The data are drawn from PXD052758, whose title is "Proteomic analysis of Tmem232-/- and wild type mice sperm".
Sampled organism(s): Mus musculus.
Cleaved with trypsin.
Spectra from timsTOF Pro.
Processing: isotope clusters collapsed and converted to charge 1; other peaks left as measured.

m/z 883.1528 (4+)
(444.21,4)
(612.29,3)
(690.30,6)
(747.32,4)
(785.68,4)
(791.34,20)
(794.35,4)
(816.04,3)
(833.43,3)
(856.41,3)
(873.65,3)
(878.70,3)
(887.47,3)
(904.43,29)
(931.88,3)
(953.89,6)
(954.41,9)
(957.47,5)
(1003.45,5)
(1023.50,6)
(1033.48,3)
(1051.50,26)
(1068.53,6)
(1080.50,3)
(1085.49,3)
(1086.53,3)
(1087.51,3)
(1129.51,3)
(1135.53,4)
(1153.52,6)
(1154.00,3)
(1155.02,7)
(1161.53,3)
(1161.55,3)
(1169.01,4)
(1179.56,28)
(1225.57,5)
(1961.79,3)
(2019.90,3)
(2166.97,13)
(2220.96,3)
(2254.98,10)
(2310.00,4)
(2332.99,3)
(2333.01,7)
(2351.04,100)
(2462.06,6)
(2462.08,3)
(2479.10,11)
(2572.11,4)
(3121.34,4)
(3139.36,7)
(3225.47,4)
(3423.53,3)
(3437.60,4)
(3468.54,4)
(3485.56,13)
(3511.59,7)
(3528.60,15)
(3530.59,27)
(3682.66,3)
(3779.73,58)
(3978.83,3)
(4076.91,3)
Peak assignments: {"y(7)": 856.41, "y(8)": 957.47, "y(9)": 1086.53, "y(10)++": 612.29, "y(17)++": 953.89, "y(18)": 2019.90, "y(19)": 2166.97, "y(21)": 2351.04, "y(22)": 2479.10, "b(5)": 690.30, "b(6)": 791.34, "b(7)": 904.43, "b(8)": 1051.50, "b(9)": 1179.56, "b(20)++": 1154.00, "b(27)": 3139.36, "y(21)-H2O": 2333.01, "y(22)-NH3": 2462.06, "b(7)-NH3++": 444.21, "b(8)-H2O": 1033.48, "b(9)-H2O": 1161.55, "b(16)-NH3": 1961.79, "b(27)-H2O": 3121.34}
Interpretation: FRC(cam)PETLFQPSFIGMESAGIHETTYNSIMK with a calcium ion in place of two protons (+37.947 Da); the site is not settled, toss-up